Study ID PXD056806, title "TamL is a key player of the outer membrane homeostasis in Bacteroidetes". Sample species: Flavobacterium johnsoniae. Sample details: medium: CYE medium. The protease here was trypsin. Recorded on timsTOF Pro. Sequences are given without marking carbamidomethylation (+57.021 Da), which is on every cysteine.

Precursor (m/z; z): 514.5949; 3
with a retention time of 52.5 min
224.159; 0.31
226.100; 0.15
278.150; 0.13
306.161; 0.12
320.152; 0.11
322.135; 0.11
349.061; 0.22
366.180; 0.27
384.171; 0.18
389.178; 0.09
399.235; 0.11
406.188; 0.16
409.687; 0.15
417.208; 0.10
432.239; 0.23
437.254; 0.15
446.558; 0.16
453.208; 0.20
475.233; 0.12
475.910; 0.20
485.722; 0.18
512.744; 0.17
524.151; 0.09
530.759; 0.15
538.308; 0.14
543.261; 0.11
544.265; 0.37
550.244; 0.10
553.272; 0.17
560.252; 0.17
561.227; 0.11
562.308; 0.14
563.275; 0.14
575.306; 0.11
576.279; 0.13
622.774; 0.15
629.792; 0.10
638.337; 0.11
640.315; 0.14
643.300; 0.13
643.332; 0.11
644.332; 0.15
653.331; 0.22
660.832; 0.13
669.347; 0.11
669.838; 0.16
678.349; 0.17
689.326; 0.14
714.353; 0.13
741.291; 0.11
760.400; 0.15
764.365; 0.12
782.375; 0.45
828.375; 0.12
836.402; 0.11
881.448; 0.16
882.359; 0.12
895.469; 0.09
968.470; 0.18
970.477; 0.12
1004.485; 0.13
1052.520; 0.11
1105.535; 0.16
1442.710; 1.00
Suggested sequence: VSHIHSVEDFIMK
How sure: almost certain, 99%
Modifications: none | Precursor error: -5.1 ppm | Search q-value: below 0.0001 | Taxon: Flavobacterium johnsoniae | Observed mass: 1540.763 Da | Order taken from the database: H3-I4, M12-K13
Ion assignments: 278.150 [y2], 306.161 [b3-H2O], 437.254 [b4], 453.208 [int. HSVE], 538.308 [y4], 544.265 [y9-H2O^2+], 553.272 [y9^2+], 576.279 [b10^2+], 643.332 [b6-H2O], 653.331 [y5], 669.347 [y11-H2O^2+], 669.838 [y11-NH3^2+], 678.349 [y11^2+], 689.326 [b12-H2O^2+], 760.400 [b7], 764.365 [y6-H2O], 782.375 [y6], 881.448 [y7], 968.470 [y8], 1004.485 [b9], 1105.535 [y9], 1442.710 [y12]